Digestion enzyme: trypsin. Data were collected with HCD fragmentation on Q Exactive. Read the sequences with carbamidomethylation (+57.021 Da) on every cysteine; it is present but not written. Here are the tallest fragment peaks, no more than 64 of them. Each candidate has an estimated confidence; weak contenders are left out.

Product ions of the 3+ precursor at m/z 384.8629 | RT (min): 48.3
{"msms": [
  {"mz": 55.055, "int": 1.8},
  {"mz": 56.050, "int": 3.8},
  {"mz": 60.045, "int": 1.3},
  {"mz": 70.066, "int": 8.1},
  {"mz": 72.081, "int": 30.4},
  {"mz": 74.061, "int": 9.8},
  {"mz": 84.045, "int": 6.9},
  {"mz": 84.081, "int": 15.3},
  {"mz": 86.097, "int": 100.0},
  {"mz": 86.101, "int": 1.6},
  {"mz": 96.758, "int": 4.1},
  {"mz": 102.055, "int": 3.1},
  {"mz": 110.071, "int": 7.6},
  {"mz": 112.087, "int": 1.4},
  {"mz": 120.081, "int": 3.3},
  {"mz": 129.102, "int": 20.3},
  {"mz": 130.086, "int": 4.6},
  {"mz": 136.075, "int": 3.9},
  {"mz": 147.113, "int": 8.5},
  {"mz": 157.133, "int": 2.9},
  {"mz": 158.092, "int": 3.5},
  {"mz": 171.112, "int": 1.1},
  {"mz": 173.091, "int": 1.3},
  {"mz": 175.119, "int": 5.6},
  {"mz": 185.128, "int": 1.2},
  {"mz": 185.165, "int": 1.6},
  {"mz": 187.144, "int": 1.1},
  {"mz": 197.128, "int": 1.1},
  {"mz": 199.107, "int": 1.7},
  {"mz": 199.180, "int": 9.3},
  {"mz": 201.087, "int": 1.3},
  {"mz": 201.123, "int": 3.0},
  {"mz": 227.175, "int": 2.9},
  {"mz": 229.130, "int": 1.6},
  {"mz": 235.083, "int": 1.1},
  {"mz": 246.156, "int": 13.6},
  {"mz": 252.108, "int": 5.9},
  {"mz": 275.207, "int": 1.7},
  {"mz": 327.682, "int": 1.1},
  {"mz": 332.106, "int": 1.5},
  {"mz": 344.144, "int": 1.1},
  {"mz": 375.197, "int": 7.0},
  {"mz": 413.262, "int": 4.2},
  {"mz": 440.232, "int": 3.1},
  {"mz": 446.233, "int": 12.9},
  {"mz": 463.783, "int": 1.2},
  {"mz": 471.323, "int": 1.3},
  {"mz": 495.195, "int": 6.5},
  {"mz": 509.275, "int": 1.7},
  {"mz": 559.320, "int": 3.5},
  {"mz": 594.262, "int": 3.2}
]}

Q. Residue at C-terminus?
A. R, arginine.

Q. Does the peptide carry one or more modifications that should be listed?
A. Nope.

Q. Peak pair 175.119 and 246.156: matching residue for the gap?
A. A residue mass of 71.037, that of alanine (A), matches the observed gap of 71.037.

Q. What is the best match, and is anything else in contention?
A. NHGGEVLAEAR, firm

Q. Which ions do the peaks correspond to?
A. {"imm. V": 72.081, "imm. E-H2O": 84.045, "imm. L/I": 86.097, "imm. E": 102.055, "imm. H": 110.071, "imm. R-NH3": 112.087, "int(LA-CO)": 157.133, "y1-NH3": 158.092, "int(AE-CO)": 173.091, "y1": 175.119, "int(LA)": 185.128, "int(AE)": 201.087, "y2-NH3": 229.130, "b2-NH3": 235.083, "y2": 246.156, "b2": 252.108, "y3": 375.197, "y4": 446.233, "b5": 495.195, "y5": 559.320, "b6": 594.262}

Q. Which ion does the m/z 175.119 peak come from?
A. m/z 175.119 is identified as y1, representing the last residue (R), charge 1+.

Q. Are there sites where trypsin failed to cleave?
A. None were missed.